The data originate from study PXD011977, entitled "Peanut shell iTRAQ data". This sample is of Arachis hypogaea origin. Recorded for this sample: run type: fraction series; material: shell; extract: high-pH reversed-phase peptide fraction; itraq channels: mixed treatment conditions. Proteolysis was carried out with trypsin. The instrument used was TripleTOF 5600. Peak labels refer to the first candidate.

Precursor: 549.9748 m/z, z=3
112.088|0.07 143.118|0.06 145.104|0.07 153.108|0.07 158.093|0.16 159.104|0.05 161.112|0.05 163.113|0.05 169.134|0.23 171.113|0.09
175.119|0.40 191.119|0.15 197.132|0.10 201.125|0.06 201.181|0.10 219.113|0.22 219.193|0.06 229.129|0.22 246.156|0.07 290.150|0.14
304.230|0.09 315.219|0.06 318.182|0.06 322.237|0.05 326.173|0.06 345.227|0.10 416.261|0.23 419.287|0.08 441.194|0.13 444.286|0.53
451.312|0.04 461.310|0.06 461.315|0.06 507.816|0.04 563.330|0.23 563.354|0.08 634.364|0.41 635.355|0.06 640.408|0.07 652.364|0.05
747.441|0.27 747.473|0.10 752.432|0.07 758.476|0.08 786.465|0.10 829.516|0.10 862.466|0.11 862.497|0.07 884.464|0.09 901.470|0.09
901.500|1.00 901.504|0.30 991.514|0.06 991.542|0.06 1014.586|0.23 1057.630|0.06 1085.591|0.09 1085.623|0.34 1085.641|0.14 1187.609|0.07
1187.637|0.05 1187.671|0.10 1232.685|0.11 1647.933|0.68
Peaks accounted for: y1 +R = 175.119; y2 +A = 246.156; y3 +V = 345.227; y4 +A = 416.261; y5 +F = 563.330; y6 +A = 634.364; y7 +I = 747.441; y8 +D = 862.466; y9 +E = 991.514; y11 +PV = 1187.637; b1 +(+304.21)-R = 461.315; b4 +PVE = 786.465; b5 +D = 901.504; b6 +I = 1014.586; b7 +A = 1085.623; b8 +F = 1232.685; b9++ +A = 652.364; y1-NH3 = 158.093; y2-NH3 = 229.129; b3-NH3 = 640.408; b5-NH3 = 884.464; a4 = 758.476; a7 = 1057.630; prec = 1647.933; int(AFA) = 290.150; int(FAV) = 318.182; int(PVED) = 441.194; imm. R-NH3 = 112.088
Plausible peptides:
1) (+304.21)-RPVEDIAFAVAR, 50%
2) (+304.21)-RPVEDLAFAVAR, 50%
Neutral mass: 1646.903 Da